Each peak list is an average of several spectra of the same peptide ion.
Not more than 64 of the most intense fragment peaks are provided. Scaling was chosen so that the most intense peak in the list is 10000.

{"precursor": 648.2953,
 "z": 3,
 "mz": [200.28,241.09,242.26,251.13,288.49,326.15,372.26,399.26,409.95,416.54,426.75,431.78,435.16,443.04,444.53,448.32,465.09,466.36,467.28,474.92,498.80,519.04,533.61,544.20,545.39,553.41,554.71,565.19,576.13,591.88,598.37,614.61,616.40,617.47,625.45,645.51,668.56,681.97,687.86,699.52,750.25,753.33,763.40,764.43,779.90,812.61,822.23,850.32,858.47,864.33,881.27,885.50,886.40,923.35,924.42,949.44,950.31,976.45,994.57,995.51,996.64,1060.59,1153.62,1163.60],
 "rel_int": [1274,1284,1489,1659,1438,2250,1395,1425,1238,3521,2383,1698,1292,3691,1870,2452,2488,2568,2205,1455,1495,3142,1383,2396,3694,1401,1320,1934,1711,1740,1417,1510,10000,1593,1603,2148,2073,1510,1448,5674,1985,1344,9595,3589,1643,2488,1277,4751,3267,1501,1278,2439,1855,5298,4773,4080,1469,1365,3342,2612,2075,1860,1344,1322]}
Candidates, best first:
1. LQEDHDNAAWM[Oxidation]AEQLR, 0.99
PTMs: oxidation on M11
Molecular formula: C81H123N25O29S
Calculated mass: 1941.8639 Da
Intensity explained: 34%
Order not fixed by the main ion series: L1-Q2, E3-N7, Q14-R16
Matched peaks:
ion	m/z
b2	242.26
y3-NH3	399.26
y3	416.54
b7^2	426.75
y4	545.39
y5-H2O	598.37
y5	616.40
y5+i	617.47
y6	763.40
b8	923.35
y7	949.44
y7+i	950.31
b9-H2O	976.45
b9	994.57
b9+i	995.51

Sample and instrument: In terms of species, the sample is from Escherichia coli. Fragmentation: HCD. Fragment m/z values are accurate only to about 0.5.